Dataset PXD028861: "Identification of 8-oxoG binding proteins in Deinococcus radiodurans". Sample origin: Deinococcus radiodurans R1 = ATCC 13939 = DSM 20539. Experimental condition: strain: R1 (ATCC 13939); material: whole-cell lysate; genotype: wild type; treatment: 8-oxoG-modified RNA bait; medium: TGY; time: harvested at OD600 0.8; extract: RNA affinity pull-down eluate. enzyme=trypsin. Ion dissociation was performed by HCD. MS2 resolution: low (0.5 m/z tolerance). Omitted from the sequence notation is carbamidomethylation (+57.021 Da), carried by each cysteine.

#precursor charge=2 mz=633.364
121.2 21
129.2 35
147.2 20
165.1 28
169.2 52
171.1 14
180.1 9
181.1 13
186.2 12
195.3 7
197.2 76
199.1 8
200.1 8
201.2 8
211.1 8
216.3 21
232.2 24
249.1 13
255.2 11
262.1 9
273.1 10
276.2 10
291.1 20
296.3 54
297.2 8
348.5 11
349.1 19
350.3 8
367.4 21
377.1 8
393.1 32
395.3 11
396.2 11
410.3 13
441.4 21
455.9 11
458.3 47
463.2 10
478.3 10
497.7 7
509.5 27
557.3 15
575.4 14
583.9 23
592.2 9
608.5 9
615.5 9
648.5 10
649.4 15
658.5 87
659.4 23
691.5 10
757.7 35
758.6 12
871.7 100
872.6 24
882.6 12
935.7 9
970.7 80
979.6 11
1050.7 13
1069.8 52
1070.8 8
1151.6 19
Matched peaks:
232.2: y2
458.3: y4
557.3: y5
658.5: y6
757.7: y7
871.7: y8
970.7: y9
1069.8: y10
583.9: y11(2+)
197.2: b2
296.3: b3
395.3: b4
509.5: b5
608.5: b6
691.5: b7-H2O
169.2: a2
367.4: a4
659.4: y6+i
758.6: y7+i
872.6: y8+i
1070.8: y10+i
Call: VPVVNVTVPEGR
Confidence: confident
Matched intensity: 58%
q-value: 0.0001
Organism: Deinococcus radiodurans
Measured neutral mass: 1264.713 Da